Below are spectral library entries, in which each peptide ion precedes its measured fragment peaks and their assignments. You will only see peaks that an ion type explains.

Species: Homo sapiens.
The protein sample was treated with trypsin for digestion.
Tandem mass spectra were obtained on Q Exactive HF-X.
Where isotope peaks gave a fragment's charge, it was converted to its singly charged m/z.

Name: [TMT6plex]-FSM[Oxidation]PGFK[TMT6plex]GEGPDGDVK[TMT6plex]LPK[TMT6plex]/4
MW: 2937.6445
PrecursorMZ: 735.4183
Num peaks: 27
120.081 8 F immonium
230.170 100 whole tag
349.244 19 a1
376.276 35 y1
377.239 17 b1
387.151 12 int(DGDV)
436.276 11 a2
464.271 13 b2
473.329 66 y2
547.308 10 b3-CH4SO
586.413 12 y3
943.671 12 y4
1042.739 93 y5
1205.709 8 b7-CH4SO
1214.788 46 y7
1391.773 18 b9-CH4SO
1426.871 6 y9
1483.890 18 y10
1660.875 30 b12-CH4SO
1669.953 12 y12
1832.922 35 b14-CH4SO
1896.916 6 b14
2289.249 18 b16-CH4SO
2402.333 14 b17-CH4SO
2411.391 6 y17-CH4SO
2498.421 12 y18-CH4SO
2938.655 34 precursor
Certainty: secure, 98%

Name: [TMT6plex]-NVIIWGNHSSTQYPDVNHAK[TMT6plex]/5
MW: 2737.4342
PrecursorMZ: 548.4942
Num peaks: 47
101.071 6 Q immonium
110.071 36 H immonium
136.076 56 Y immonium
159.092 23 W immonium
185.092 4 int(PD-CO)
213.087 20 int(PD)
225.098 4 int(HS)
230.170 15 whole tag
252.109 8 int(NH)
312.155 6 int(PDV)
316.218 4 a1
344.213 44 b1
376.150 4 int(YPD)
376.275 34 y1
415.286 26 a2
426.198 6 int(PDVN)
443.281 100 b2
447.312 54 y2
528.370 8 a3
556.365 55 b3
563.257 4 int(PDVNH)
584.371 46 y3
669.449 20 b4
681.388 9 y4-NH3
698.414 27 y4
780.456 11 y5-NH3
797.483 15 y5
855.529 3 b5
895.483 4 y6-NH3
912.509 14 y6
992.535 14 y7-NH3
1009.562 86 y7
1026.593 7 b7
1135.657 8 a8
1163.652 7 b8
1172.625 13 y8
1232.668 4 b9-H2O
1250.683 11 b9
1319.704 8 b10-H2O
1420.753 11 b11-H2O
1438.768 3 b11
1548.809 4 b12-H2O
1566.822 3 b12
1575.795 3 y12
1712.854 4 y13
2052.975 5 y16-NH3
2069.996 4 y16
Certainty: secure, 99%

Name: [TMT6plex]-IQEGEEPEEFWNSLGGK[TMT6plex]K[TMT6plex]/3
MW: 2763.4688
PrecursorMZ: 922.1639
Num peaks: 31
101.071 3 Q immonium
102.055 4 E immonium
120.081 12 F immonium
159.092 19 W immonium
227.103 8 int(EP)
230.170 54 whole tag
315.259 13 a1
343.254 21 b1
356.145 11 int(EEP)
376.276 31 y1
471.313 8 b2
572.361 3 a3
600.356 9 b3
657.375 5 b4
786.421 13 b5
790.556 4 y3
847.578 29 y4
887.473 3 a6
915.465 39 b6
960.663 11 y5
1047.694 16 y6
1141.558 5 b8
1161.738 19 y7
1270.601 14 b9
1347.814 17 y8
1417.668 8 b10
1494.890 7 y9
1623.931 3 y10
1850.022 14 y12
2165.130 4 y15
2764.477 100 precursor
Certainty: secure, 99%